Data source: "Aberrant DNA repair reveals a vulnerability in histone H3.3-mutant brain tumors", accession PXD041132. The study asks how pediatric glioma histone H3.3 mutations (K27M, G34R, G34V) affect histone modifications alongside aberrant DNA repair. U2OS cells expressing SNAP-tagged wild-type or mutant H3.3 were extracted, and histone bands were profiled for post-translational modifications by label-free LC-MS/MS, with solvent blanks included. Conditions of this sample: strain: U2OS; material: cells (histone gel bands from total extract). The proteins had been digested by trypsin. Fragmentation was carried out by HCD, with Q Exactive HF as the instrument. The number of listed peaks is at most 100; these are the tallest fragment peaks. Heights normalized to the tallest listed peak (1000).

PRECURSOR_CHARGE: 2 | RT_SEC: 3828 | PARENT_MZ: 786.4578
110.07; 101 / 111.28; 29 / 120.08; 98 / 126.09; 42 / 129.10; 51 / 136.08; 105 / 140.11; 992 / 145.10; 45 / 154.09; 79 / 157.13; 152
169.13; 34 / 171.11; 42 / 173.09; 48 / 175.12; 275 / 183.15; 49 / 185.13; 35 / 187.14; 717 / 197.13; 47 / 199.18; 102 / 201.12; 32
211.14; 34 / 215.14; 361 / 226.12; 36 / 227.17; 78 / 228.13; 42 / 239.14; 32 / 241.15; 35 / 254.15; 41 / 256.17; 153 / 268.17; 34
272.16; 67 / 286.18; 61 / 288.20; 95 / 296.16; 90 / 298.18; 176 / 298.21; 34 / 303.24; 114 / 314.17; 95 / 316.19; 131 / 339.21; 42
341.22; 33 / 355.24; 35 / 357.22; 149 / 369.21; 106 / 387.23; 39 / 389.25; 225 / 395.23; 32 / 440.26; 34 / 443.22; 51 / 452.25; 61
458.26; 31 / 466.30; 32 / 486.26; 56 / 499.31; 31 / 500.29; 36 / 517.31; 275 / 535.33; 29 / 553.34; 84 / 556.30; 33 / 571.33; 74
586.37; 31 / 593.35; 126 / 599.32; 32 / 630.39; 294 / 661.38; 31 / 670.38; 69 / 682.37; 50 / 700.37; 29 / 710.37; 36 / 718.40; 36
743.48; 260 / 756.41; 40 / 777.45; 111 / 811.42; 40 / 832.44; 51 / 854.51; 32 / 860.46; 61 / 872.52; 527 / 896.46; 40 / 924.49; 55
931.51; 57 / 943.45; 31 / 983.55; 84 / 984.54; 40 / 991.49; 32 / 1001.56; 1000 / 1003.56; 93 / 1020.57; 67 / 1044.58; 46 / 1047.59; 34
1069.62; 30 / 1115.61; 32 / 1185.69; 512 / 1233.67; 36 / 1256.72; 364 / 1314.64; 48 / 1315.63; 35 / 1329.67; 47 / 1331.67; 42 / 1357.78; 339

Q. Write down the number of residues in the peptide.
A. Number of residues: 13.

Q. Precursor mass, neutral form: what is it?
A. 1570.901 Da, where the mass equals 2 times (m/z − 1.00728).

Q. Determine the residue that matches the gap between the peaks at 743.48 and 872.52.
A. The gap comes to 129.04. The residue that fits is glutamate (E), residue mass 129.04.

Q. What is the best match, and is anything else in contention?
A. TLTAK[Propionyl]EELLQTLR
Assignment confidence: 0.90

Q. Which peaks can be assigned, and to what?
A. 145.10 is int TA-CO, 173.09 is int TA, 175.12 is y1, 187.14 is a2, 197.13 is b2-H2O, 199.18 is int LL-CO, 215.14 is b2, 227.17 is int LL, 256.17 is int AK[Propionyl], 268.17 is int LTA-H2O, 286.18 is int LTA, 288.20 is y2, 296.16 is int K[Propionyl]E-H2O, 298.18 is b3-H2O, 314.17 is int K[Propionyl]E, 316.19 is b3, 339.21 is int TAK[Propionyl]-H2O, 355.24 is int LLQ, 357.22 is int TAK[Propionyl], 369.21 is b4-H2O, 387.23 is b4, 389.25 is y3, 443.22 is int K[Propionyl]EE, 486.26 is int TAK[Propionyl]E, 499.31 is y4-H2O, 500.29 is y4-NH3, 517.31 is y4, 553.34 is b5-H2O, 593.35 is y9++, 630.39 is y5, 670.38 is y11-H2O++, 682.37 is b6-H2O, 743.48 is y6, 777.45 is parent-H2O++, 811.42 is b7-H2O, 854.51 is y7-H2O, 872.52 is y7, 983.55 is y8-H2O, 984.54 is y8-NH3, 1001.56 is y8, 1185.69 is y9, 1256.72 is y10, 1357.78 is y11

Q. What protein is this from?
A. Cytoplasmic tRNA 2-thiolation protein 2 (CTU2, Q2VPK5), residues 234 to 246.

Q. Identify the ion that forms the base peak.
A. Ion: y8. m/z: 1001.56. Corresponds to the last 8 residues (EELLQTLR), charge 1+.

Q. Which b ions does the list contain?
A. b2, b3 and b4.

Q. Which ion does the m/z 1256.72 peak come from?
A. m/z 1256.72 = y10; the last 10 residues (AKEELLQTLR), charge 1+.